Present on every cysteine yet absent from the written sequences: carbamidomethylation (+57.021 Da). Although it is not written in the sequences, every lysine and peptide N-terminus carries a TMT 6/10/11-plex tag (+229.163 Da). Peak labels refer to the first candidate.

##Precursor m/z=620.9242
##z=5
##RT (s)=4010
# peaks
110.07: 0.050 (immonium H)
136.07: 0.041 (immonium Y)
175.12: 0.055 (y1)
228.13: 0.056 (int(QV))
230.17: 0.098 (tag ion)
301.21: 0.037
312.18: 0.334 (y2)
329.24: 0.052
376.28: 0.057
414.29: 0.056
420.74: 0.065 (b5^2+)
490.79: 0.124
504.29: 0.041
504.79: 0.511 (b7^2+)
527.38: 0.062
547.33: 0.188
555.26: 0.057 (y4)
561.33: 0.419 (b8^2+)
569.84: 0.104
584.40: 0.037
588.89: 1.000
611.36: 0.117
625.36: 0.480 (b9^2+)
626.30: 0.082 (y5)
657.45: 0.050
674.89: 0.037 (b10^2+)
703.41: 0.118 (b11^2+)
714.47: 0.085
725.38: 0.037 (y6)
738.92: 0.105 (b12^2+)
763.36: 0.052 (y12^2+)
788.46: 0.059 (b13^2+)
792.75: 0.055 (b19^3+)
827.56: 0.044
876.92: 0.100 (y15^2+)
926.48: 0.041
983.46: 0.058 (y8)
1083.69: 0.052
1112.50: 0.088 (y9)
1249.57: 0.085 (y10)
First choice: EERPVPALQVGAVYLHEEEVAQDHR
Estimated confidence: 99%
Modifications: only the fixed ones; Chemical formula: C133[13C]4H215N38[15N]O43; Theoretical neutral mass: 3099.5941 Da; Matched intensity: 59%; Bond coverage: 16 of 24; Precursor neutral mass: 3099.585 Da; Stretches of unproven order: E1-V5, P6-A7, Y14-L15, Q22-D23
Probable co-eluting peptide: ALLGPALK, charge 2, m/z 620.92; its peaks: y1 = 376.28, b2 = 414.29, b3 = 527.38, b4 = 584.40, y4 = 657.45, y5 = 714.47, y6 = 827.56

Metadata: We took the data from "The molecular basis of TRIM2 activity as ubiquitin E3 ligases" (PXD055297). The study covers Homo sapiens and Mus musculus. Conditions of this sample: method: TMT isobaric labelling, high pH reversed-phase fractionation, nanoLC-MS/MS DDA; fraction: fraction 7. Digestion: trypsin. Precursor fragmentation: HCD.